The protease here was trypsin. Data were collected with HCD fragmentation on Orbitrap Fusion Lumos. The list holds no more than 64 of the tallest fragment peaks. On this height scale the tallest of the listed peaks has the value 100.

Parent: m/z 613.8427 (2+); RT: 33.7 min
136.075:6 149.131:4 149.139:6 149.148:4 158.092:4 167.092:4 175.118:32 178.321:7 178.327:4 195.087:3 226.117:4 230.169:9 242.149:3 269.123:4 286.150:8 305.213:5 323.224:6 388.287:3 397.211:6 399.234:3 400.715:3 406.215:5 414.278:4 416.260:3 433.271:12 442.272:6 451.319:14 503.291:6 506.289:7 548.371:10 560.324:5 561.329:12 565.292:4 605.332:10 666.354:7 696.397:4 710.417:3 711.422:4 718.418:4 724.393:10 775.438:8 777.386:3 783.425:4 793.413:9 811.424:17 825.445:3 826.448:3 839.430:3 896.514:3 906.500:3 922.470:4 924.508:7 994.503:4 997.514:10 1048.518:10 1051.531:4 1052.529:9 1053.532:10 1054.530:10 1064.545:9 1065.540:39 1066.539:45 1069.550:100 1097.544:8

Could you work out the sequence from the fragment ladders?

With a charge of 2+, the precursor at m/z 613.8427 amounts to 1225.671 Da as a neutral molecule.

y series, C-terminal end first, starting from the mass of water plus a proton (19.018):
y1 175.118: +156.100 = R
y3 416.260: +241.142 = tentatively L/I + Q, order unknown
y4 503.291: +87.031 = S
y5 666.354: +163.063 = Y
The gap from the last y ion to the whole peptide (MH+) is 560.32, which corresponds to tentatively Q + Q, after taking off the terminal +304.21

b-ion series, N-terminus onward, starting at 1.007 (a proton):
b1 433.271: +432.264 = Q with the terminal +304.21
b2 561.329: +128.058 = Q
b3 724.393: +163.064 = Y
b4 811.424: +87.031 = S
b5 924.508: +113.084 = L/I
Subtracting water and the last b ion from MH+: 284.16 = tentatively Q + R, order unknown

Joining the ladders at b 924.508 and y 175.118: 128.06 = Q

The spectrum is assigned to [TMTpro]-QQYSIQR, calculated mass 1225.674 Da. The ladders do not distinguish L from I.

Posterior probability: 99%
Matched peaks: 175.118 (y1); 416.260 (y3); 503.291 (y4); 666.354 (y5); 433.271 (b1); 561.329 (b2); 724.393 (b3); 811.424 (b4); 924.508 (b5); 158.092 (y1-17); 286.150 (y2-17); 399.234 (y3-17); 777.386 (y6-17); 793.413 (b4-18); 906.500 (b5-18); 696.397 (a3); 783.425 (a4); 896.514 (a5); 605.332 (precursor-17(2+)); 136.075 (imm Y); 305.213 (cleaved tag)